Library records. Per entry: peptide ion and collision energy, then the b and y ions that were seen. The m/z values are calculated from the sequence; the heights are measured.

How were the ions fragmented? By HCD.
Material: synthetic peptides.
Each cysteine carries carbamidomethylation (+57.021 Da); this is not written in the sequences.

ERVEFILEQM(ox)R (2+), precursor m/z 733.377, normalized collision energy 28
	175.119=319 "y1"
	286.151=194 "b2"
	385.219=42 "b3"
	450.213=278 "y3"
	514.262=278 "b4"
	579.255=69 "y4"
	668.856=1000 "y10++"
	774.414=250 "b6"
	887.499=236 "b7"
	952.492=194 "y7"
	1016.541=431 "b8"
	1081.535=139 "y8"
	1144.600=125 "b9"
	1180.603=222 "y9"
	1291.635=42 "b10"

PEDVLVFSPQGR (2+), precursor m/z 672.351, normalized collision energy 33
	175.119=50 "y1"
	227.103=300 "b2"
	232.140=30 "y2"
	342.130=1000 "b3"
	441.198=490 "b4"
	457.252=190 "y4"
	544.284=310 "y5"
	554.282=250 "b5"
	653.350=50 "b6"
	691.352=800 "y6"
	790.421=700 "y7"
	800.419=10 "b7"
	903.505=570 "y8"
	1002.573=120 "y9"
	1117.600=240 "y10"
	1246.643=90 "y11"

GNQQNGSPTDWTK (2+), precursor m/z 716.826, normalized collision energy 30
	147.113=130 "y1"
	172.072=160 "b2"
	248.160=230 "y2"
	300.130=200 "b3"
	374.187=10 "y6++"
	428.189=80 "b4"
	434.240=260 "y3"
	542.232=20 "b5"
	549.267=150 "y4"
	631.294=50 "y11++"
	650.314=50 "y5"
	686.285=40 "b7"
	747.367=1000 "y6"
	834.399=210 "y7"
	891.421=510 "y8"
	1005.464=600 "y9"
	1133.522=150 "y10"

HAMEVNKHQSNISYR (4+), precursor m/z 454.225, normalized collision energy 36
	175.119=280 "y1"
	209.103=520 "b2"
	338.182=290 "y2"
	340.144=170 "b3"
	425.214=1000 "y3"
	469.186=380 "b4"
	474.229=30 "b8++"
	502.749=30 "y8++"
	538.298=210 "y4"
	568.255=80 "b5"
	581.775=60 "b10++"
	638.796=50 "b11++"
	652.341=90 "y5"
	682.298=40 "b6"
	739.373=90 "y6"
	810.393=40 "b7"
	867.432=100 "y7"
	1004.491=40 "y8"

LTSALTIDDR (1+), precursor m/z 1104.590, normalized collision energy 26
	175.119=860 "y1"
	290.146=1000 "y2"
	405.173=70 "y3"
	486.292=40 "b5"
	587.340=50 "b6"
	619.305=40 "y5"
	732.389=30 "y6"
	815.451=30 "b8"
	890.458=30 "y8"

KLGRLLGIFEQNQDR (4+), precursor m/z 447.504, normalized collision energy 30
	175.119=170 "y1"
	242.186=10 "b2"
	266.627=20 "y4++"
	290.146=210 "y2"
	330.657=20 "y5++"
	341.242=30 "b6++"
	369.753=150 "b7++"
	418.204=340 "y3"
	426.295=1000 "b8++"
	455.309=10 "b4"
	499.829=540 "b9++"
	532.247=500 "y4"
	564.350=350 "b10++"
	568.393=10 "b5"
	628.380=80 "b11++"
	660.306=100 "y5"
	681.477=40 "b6"
	685.401=20 "b12++"
	738.498=100 "b7"
	789.349=10 "y6"
	851.583=140 "b8"
	998.651=30 "b9"

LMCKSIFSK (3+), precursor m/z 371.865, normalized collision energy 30
	147.113=780 "y1"
	234.145=930 "y2"
	245.132=60 "b2"
	355.216=40 "y6++"
	381.213=810 "y3"
	435.231=1000 "y7++"
	494.297=250 "y4"
	500.751=440 "y8++"
	581.329=940 "y5"
	620.289=140 "b5"
	709.424=730 "y6"
	869.455=430 "y7"

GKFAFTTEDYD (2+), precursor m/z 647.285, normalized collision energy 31
	134.045=410 "y1"
	186.124=270 "b2"
	276.152=30 "b5++"
	297.108=640 "y2"
	333.192=160 "b3"
	404.229=430 "b4"
	412.135=110 "y3"
	541.178=100 "y4"
	551.298=390 "b5"
	642.225=60 "y5"
	652.345=250 "b6"
	743.273=40 "y6"
	753.393=140 "b7"
	882.436=160 "b8"
	997.463=1000 "b9"
	1160.526=100 "b10"

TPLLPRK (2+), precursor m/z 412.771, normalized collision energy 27
	147.113=20 "y1"
	199.108=140 "b2"
	312.192=120 "b3"
	313.721=40 "y5++"
	339.719=30 "b6++"
	362.247=1000 "y6++"
	400.267=420 "y3"
	425.276=40 "b4"
	513.351=360 "y4"
	626.435=480 "y5"
	723.488=90 "y6"